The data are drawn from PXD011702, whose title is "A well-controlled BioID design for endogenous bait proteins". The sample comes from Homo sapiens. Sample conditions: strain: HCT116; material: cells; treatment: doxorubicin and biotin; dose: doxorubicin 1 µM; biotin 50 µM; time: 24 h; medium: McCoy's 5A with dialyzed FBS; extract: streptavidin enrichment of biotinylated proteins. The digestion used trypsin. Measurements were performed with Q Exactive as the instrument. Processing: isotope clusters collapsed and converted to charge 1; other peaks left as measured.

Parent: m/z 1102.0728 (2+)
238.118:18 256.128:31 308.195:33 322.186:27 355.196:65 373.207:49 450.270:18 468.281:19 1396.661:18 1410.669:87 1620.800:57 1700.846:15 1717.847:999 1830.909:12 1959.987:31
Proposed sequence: ATTVLPPIPANSFQLESDFR, 0.90
Mods: none | Chemical formula: C100H155N25O31 | Calculated mass: 2202.1321 Da | Explained intensity: 93% | Bonds covered: 5 of 19 | Organism: Homo sapiens | Cleavage: one end was not made by the enzyme | Stretches of unproven order: A1-V4, P7-I8, P9-D18, F19-R20
Annotated peaks:
238.118 18 n/a
256.128 31 b3-18
308.195 33 internal LPP
322.186 27 y2
355.196 65 b4-18
373.207 49 b4
450.270 18 n/a
468.281 19 b5-18
1396.661 18 n/a
1410.669 87 y12
1620.800 57 y14
1700.846 15 n/a
1717.847 999 y15
1830.909 12 y16
1959.987 31 n/a